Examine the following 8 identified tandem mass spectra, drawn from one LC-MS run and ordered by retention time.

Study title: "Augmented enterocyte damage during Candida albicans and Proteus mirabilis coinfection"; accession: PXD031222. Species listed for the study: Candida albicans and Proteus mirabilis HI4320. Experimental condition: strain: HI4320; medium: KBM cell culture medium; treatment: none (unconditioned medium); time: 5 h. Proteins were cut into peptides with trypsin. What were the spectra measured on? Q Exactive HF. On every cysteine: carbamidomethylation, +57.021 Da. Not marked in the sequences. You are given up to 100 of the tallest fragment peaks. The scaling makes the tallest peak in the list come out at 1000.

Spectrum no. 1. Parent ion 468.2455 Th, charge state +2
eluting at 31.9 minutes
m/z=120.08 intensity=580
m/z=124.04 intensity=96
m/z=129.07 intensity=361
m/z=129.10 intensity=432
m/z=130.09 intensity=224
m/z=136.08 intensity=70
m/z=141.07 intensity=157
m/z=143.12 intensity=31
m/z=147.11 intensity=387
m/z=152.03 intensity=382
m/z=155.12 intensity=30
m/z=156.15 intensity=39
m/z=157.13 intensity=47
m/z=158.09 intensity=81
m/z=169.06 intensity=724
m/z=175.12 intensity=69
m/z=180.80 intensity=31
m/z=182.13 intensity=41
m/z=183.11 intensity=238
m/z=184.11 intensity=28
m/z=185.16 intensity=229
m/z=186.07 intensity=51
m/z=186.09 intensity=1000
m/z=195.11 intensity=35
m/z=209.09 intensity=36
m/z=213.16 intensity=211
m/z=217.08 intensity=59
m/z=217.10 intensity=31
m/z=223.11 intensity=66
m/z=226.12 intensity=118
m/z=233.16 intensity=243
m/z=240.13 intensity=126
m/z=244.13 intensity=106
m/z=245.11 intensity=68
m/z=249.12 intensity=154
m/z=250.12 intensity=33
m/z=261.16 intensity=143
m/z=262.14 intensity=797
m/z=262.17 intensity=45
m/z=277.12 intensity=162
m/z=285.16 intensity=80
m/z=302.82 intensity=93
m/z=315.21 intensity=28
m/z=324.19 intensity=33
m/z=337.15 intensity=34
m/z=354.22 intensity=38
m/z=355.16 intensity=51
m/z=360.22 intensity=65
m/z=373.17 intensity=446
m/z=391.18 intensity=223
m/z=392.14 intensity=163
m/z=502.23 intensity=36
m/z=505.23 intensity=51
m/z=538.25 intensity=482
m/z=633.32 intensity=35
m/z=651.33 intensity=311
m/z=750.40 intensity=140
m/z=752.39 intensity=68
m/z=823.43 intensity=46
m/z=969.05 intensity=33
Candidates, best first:
1. GQVLFEDK: confident
Monoisotopic mass: 934.4760 Da
Share of listed intensity explained: 73%
Protein match: Na(+)-translocating NADH-quinone reductase subunit A (nqrA, B4EUT4)
Identified fragments: 186.09 = b2 | 262.14 = y2 | 169.06 = b2-NH3 | 120.08 = F immonium | 538.25 = y4 | 373.17 = y3-H2O | 129.10 = y1-H2O | 147.11 = y1 | 651.33 = y5 | 233.16 = int LF-CO | 185.16 = int VL-CO | 130.09 = y1-NH3 | 391.18 = y3 | 213.16 = int VL | 392.14 = int FED | 277.12 = int FE | 249.12 = int FE-CO | 261.16 = int LF | 750.40 = y6 | 244.13 = y2-H2O | 158.09 = a2 | 285.16 = b3 | 245.11 = y2-NH3 | 505.23 = int LFED | 633.32 = y5-H2O

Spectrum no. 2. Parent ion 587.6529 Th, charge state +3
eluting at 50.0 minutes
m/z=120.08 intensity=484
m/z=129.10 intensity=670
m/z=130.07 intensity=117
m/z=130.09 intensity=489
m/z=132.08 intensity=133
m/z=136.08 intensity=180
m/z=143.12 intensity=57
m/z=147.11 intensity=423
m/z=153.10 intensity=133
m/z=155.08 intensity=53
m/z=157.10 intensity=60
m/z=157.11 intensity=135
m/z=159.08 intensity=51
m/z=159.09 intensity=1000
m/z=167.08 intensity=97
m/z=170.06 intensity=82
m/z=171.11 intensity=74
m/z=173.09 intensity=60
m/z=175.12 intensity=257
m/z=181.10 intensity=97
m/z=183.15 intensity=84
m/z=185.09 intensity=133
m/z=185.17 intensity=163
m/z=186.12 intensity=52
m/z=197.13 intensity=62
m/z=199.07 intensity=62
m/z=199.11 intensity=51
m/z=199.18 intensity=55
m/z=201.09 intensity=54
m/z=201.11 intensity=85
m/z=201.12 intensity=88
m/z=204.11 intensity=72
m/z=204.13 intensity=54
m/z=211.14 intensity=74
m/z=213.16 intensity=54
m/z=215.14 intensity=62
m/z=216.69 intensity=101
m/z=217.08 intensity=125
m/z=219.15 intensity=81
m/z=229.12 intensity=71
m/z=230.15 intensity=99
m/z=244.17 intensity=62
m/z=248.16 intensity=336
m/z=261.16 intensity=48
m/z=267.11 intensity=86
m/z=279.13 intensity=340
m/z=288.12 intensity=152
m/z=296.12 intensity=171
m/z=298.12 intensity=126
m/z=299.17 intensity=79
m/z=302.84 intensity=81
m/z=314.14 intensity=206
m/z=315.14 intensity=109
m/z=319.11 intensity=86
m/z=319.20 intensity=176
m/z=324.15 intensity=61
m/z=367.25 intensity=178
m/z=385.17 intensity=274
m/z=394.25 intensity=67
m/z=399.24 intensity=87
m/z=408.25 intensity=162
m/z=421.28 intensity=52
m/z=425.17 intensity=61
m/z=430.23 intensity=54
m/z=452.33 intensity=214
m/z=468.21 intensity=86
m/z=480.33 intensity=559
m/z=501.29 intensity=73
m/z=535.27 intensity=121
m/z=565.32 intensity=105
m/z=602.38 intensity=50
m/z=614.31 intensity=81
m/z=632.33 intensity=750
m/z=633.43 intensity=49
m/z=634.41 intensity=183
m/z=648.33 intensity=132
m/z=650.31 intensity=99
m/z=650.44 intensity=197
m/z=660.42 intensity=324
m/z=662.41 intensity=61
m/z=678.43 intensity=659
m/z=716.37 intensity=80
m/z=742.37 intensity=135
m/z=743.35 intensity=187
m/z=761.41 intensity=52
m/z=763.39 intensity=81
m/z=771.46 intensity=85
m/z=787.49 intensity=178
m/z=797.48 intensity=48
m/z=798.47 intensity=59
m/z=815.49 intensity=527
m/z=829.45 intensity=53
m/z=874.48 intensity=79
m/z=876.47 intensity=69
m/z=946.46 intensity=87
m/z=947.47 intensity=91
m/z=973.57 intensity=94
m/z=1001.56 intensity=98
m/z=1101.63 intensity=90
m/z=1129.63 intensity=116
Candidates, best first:
1. RPLIPTHWQPSEATK: confident
Monoisotopic mass: 1759.9370 Da
Share of listed intensity explained: 68%
Protein match: Phosphoenolpyruvate carboxylase (ppc, B4F183)
Identified fragments: 159.09 = W immonium | 632.33 = y6 | 129.10 = y1-H2O | 678.43 = b6 | 480.33 = b4 | 815.49 = b7 | 130.09 = y1-NH3 | 147.11 = y1 | 248.16 = y2 | 660.42 = b6-H2O | 385.17 = int PSEA | 175.12 = b3-H2O²⁺ | 452.33 = a4 | 314.14 = int PSE | 650.44 = a6 | 743.35 = y7-NH3 | 367.25 = b3 | 319.20 = y3 | 296.12 = int PSE-H2O | 408.25 = b7²⁺ | 288.12 = int SEA | 742.37 = y7-H2O | 185.09 = int PS | 217.08 = int SE | 535.27 = y5 | 1129.63 = b9 | 565.32 = b9²⁺ | 230.15 = y2-H2O | 1001.56 = b8 | 167.08 = int PS-H2O | 181.10 = int PT-H2O | 973.57 = a8 | 947.47 = y8 iso1 | 1101.63 = a9 | 399.24 = b7-H2O²⁺ | 946.46 = y8 | 183.15 = int PL-CO | 614.31 = y6-H2O | 171.11 = int PT-CO | 211.14 = int PL | 501.29 = b8²⁺ | 199.07 = int SE-H2O | 324.15 = int HW | 173.09 = int AT | 157.10 = int PS-CO | 798.47 = b7-NH3 | 201.09 = int EA | 430.23 = y4-H2O | 155.08 = int AT-H2O | 421.28 = int PLIP | 199.11 = int PT | 797.48 = b7-H2O

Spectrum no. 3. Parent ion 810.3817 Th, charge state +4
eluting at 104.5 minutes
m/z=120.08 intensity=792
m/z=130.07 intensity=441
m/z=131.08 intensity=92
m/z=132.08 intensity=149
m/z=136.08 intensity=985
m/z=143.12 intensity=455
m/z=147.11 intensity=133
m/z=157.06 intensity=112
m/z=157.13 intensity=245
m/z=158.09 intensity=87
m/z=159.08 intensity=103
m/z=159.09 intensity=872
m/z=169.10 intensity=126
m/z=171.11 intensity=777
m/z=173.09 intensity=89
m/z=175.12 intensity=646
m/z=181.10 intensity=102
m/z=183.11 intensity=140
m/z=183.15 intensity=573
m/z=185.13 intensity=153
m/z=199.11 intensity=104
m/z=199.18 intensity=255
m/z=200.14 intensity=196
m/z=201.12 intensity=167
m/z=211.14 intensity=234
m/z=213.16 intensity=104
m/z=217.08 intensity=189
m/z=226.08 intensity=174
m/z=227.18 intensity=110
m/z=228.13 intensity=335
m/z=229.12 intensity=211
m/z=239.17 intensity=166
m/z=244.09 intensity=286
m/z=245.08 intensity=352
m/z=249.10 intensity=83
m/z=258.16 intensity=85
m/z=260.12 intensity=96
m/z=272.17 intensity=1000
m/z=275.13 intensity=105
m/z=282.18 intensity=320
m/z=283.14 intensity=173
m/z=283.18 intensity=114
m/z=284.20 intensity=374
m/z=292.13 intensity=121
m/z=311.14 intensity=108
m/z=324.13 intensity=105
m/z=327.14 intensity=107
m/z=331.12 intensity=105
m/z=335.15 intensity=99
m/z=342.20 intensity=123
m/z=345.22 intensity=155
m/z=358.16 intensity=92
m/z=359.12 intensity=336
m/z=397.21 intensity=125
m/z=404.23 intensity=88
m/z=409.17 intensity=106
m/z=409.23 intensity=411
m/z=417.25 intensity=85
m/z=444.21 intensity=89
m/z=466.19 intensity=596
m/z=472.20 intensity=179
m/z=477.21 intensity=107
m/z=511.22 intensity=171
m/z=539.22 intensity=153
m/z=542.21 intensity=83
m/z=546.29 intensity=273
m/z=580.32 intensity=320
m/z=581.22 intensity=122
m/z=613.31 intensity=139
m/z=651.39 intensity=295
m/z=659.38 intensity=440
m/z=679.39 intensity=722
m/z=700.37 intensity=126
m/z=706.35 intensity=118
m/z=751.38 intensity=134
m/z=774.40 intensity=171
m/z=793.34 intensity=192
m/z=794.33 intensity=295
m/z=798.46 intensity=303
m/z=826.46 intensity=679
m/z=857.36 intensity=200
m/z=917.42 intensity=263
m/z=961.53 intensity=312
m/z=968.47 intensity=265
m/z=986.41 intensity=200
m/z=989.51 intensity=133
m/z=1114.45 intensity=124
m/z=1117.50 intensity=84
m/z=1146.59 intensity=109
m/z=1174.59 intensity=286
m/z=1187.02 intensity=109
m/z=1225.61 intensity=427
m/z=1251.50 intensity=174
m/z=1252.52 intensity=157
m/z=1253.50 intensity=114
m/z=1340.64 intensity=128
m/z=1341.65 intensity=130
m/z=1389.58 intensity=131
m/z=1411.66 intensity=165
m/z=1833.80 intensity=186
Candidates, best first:
1. VAILDENISQDAHPALYHHQEYIDMCR: probable
Monoisotopic mass: 3237.4972 Da
Share of listed intensity explained: 25%
Protein match: Threonine--tRNA ligase (thrS, B4ETK6)
Identified fragments: 136.08 = Y immonium | 171.11 = b2 | 175.12 = y1 | 466.19 = y3 | 143.12 = a2 | 284.20 = b3 | 359.12 = int DEN | 282.18 = int PAL | 857.36 = y6 | 986.41 = y7 | 472.20 = int LDEN | 1114.45 = y8 | 342.20 = int ILD | 581.22 = y4 | 324.13 = int DAH | 331.12 = int SQD | 335.15 = y2 | 444.21 = int ENIS | 158.09 = y1-NH3

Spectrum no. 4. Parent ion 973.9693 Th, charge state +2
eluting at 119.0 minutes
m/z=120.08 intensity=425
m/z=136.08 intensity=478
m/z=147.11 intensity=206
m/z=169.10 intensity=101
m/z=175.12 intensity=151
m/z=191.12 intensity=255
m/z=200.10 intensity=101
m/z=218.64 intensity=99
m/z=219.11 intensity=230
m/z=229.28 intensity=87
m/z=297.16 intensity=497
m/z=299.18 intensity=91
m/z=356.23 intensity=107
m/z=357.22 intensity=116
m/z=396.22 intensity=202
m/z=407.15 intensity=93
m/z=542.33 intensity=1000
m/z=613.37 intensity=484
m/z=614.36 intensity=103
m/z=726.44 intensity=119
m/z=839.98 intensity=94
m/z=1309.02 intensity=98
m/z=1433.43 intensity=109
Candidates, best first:
1. AFYDQNTSM(+15.99)FIAPAQVK: probable
Monoisotopic mass: 1945.9244 Da
Share of listed intensity explained: 80%
Protein match: Periplasmic chaperone PpiD (ppiD, B4EU57)
Identified fragments: 542.33 = y5 | 297.16 = int PAQ | 613.37 = y6 | 136.08 = Y immonium | 120.08 = F immonium | 191.12 = a2 | 219.11 = b2 | 147.11 = y1 | 396.22 = int PAQV | 356.23 = y3-H2O | 200.10 = int AQ | 169.10 = int AP | 407.15 = int YDQ

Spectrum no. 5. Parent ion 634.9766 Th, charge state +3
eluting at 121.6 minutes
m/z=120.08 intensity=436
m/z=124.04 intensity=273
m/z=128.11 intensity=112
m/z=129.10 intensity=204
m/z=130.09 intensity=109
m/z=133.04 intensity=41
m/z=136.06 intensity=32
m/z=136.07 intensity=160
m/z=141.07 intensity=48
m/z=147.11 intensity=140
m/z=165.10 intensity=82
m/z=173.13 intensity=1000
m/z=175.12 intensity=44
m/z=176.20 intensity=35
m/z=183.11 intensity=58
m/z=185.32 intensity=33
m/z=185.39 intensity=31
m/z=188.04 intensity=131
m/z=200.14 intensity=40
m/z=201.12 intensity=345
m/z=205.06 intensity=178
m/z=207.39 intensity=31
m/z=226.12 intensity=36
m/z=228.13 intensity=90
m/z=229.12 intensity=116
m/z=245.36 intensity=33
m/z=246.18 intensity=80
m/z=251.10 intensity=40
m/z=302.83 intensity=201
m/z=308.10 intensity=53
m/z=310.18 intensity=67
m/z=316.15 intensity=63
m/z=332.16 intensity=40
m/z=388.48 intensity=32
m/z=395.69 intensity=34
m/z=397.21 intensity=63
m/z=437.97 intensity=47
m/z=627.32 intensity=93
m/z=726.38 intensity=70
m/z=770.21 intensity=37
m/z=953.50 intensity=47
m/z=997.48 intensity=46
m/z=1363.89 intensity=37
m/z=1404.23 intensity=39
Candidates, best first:
1. TVDLFCGLDKEDISYK: probable
Monoisotopic mass: 1901.9081 Da
Share of listed intensity explained: 60%
Protein match: Peptidase B (pepB, B4EZU1)
Identified fragments: 173.13 = a2 | 120.08 = F immonium | 201.12 = b2 | 129.10 = y1-H2O | 136.07 = Y immonium | 147.11 = y1 | 229.12 = int DL | 130.09 = y1-NH3 | 310.18 = y2 | 316.15 = b3 | 397.21 = y3 | 183.11 = b2-H2O | 308.10 = int FC | 997.48 = y8 | 133.04 = C(cam) immonium | 251.10 = int SY

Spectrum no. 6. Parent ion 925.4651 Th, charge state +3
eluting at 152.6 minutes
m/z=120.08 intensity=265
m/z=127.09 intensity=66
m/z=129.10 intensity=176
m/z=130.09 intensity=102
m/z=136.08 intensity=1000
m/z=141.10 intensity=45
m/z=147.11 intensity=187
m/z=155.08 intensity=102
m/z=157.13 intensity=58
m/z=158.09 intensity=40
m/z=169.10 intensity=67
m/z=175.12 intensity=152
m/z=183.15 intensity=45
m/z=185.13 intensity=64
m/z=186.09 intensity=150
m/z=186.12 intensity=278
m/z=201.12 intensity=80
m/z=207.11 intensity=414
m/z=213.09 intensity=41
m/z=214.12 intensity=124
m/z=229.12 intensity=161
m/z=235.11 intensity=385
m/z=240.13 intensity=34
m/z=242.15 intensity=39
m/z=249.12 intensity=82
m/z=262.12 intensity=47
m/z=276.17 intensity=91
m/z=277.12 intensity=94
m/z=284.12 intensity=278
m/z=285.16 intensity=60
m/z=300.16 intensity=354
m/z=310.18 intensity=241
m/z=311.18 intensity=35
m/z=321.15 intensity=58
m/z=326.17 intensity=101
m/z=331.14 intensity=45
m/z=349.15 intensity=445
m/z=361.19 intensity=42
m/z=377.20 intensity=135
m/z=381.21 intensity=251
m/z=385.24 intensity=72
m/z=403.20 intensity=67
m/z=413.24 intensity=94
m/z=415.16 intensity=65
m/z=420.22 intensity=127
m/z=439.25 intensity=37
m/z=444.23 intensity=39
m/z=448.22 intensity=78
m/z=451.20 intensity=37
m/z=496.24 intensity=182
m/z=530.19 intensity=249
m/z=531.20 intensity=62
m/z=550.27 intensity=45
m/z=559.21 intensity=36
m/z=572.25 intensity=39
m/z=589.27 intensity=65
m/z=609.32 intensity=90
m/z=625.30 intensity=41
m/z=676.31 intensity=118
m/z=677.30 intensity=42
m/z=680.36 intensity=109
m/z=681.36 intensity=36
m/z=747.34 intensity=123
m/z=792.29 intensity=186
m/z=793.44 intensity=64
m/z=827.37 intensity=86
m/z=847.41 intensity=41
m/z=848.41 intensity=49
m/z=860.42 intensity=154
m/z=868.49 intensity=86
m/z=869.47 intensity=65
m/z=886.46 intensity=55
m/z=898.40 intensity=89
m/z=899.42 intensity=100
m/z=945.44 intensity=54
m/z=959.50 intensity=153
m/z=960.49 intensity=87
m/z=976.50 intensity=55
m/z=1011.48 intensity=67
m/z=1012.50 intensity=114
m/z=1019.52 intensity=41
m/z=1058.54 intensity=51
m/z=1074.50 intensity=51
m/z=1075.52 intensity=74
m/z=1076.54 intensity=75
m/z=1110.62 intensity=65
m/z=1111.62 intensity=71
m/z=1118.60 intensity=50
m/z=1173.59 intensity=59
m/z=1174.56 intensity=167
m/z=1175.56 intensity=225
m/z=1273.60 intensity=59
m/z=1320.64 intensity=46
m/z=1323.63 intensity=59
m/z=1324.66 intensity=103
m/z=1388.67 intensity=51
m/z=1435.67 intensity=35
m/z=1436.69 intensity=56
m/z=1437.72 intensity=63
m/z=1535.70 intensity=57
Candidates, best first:
1. YANVFNSLQGENRYPIDIAIDAYK: probable
Monoisotopic mass: 2773.3711 Da
Share of listed intensity explained: 40%
Protein match: Peptidase T (pepT, B4EU85)
Identified fragments: 136.08 = Y immonium | 349.15 = b3 | 207.11 = a2 | 235.11 = b2 | 120.08 = F immonium | 381.21 = y3 | 310.18 = y2 | 147.11 = y1 | 496.24 = y4 | 129.10 = y1-H2O | 420.22 = a4 | 680.36 = y6 | 130.09 = y1-NH3 | 326.17 = int PID | 609.32 = y5 | 448.22 = b4 | 793.44 = y7 | 285.16 = int ANV | 321.15 = a3 | 1118.60 = y10 | 331.14 = b3-H2O | 361.19 = int NVF | 439.25 = int PIDI
Likely interfering peptide: LDAIIFTGGIGENAAMVR (2+), giving 175.12 = y1 | 229.12 = b2 | 300.16 = b3 | 413.24 = b4 | 847.41 = y8 | 960.49 = y9

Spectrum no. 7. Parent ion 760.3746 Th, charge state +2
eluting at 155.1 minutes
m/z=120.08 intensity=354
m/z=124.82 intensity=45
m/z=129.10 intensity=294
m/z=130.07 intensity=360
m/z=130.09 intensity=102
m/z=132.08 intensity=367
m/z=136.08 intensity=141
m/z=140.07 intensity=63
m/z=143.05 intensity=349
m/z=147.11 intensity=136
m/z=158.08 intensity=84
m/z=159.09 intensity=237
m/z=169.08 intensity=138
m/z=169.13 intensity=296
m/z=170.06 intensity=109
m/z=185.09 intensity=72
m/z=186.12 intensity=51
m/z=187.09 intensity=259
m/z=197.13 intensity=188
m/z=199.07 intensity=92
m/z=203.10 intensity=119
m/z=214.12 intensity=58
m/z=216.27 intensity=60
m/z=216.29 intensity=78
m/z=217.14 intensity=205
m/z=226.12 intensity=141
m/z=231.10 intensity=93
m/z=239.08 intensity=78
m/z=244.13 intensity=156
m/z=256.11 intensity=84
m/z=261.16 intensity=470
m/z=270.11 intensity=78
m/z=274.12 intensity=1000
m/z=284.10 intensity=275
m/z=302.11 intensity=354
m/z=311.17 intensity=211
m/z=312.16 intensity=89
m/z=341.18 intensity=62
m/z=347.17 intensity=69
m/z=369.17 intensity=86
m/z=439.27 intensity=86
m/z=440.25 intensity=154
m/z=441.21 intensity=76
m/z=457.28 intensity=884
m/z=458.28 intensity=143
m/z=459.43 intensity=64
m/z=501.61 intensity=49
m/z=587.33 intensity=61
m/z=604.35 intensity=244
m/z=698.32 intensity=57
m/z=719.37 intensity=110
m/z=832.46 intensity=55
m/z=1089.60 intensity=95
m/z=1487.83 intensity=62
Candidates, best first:
1. DWEGSLLDFPVNK: confident
Monoisotopic mass: 1518.7355 Da
Share of listed intensity explained: 60%
Protein match: Fumarylacetoacetate hydrolase (PMI1173, B4EVW0)
Identified fragments: 274.12 = a2 | 457.28 = y4 | 261.16 = y2 | 120.08 = F immonium | 302.11 = b2 | 169.13 = int PV-CO | 129.10 = y1-H2O | 284.10 = b2-H2O | 604.35 = y5 | 159.09 = W immonium | 311.17 = int PVN | 197.13 = int PV | 244.13 = y2-NH3 | 440.25 = y4-NH3 | 147.11 = y1 | 719.37 = y6 | 130.09 = y1-NH3 | 1089.60 = y10 | 439.27 = y4-H2O | 214.12 = int VN | 832.46 = y7 | 186.12 = int VN-CO

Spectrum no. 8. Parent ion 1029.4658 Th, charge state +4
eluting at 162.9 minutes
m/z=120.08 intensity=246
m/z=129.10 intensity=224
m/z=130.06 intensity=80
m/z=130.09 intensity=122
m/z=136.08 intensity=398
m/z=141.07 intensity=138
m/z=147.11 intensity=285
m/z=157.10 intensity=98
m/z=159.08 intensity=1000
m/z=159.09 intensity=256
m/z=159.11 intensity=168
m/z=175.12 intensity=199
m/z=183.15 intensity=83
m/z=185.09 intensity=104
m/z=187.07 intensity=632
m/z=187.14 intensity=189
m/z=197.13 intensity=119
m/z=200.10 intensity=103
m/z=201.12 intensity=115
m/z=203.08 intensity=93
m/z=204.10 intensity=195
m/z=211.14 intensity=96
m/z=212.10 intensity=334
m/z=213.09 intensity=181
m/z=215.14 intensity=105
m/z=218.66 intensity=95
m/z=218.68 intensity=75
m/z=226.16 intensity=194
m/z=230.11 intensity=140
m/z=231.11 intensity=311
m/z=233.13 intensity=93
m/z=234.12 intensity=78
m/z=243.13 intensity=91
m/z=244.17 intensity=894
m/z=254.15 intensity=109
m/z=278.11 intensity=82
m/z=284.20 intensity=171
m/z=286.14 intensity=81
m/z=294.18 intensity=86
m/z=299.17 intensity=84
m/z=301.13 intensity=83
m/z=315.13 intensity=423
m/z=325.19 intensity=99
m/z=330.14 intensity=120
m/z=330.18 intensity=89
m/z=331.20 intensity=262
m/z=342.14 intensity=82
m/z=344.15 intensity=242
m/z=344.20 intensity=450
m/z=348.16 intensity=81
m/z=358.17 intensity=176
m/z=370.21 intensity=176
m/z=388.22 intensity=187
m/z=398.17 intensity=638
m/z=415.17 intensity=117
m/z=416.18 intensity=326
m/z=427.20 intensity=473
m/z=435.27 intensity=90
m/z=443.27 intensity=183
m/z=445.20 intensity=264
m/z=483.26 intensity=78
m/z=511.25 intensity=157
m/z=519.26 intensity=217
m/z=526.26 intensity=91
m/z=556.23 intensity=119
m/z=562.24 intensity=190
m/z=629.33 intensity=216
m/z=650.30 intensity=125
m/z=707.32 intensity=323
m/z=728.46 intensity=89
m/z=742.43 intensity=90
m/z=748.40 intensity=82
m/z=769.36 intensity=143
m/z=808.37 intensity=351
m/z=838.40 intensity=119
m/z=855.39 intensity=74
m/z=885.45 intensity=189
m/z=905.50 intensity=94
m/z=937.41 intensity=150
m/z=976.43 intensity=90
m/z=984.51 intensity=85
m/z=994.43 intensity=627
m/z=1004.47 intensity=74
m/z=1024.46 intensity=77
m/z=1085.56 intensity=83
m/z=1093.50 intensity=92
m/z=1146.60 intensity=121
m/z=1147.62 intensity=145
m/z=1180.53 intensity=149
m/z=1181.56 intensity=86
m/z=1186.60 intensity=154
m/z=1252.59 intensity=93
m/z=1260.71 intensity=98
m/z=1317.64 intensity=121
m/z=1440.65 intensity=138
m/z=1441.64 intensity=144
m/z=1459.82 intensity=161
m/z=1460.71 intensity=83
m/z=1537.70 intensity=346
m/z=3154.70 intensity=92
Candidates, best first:
1. DAQTIDDIMGEHTDTFLLHYNFPPYSVGETGMMGSPK: probable
Monoisotopic mass: 4113.8435 Da
Share of listed intensity explained: 60%
Protein match: Polyribonucleotide nucleotidyltransferase (pnp, B4F2C3)
Identified fragments: 159.08 = a2 | 244.17 = y2 | 398.17 = b4-H2O | 187.07 = b2 | 994.43 = y10 | 315.13 = b3 | 136.08 = Y immonium | 808.37 = y8 | 1537.70 = y15 | 212.10 = int QT-H2O | 416.18 = b4 | 707.32 = y7 | 147.11 = y1 | 331.20 = y3 | 120.08 = F immonium | 344.15 = int IDD | 129.10 = y1-H2O | 519.26 = y5 | 226.16 = y2-H2O | 562.24 = int HYNF | 187.14 = int TI-CO | 388.22 = y4 | 358.17 = int PPY | 370.21 = y4-H2O | 511.25 = b5-H2O | 937.41 = y9 | 1180.53 = y12 | 769.36 = y15²⁺ | 230.11 = int QT | 1440.65 = y14 | 650.30 = y6 | 130.09 = y1-NH3 | 330.14 = int PYS-H2O | 197.13 = int TI-H2O | 415.17 = int HYN | 215.14 = int TI | 185.09 = int SP | 200.10 = int AQ | 157.10 = y3-H2O²⁺ | 1093.50 = y11 | 976.43 = y10-H2O | 301.13 = int HY | 278.11 = int YN | 286.14 = int VGE | 348.16 = int PYS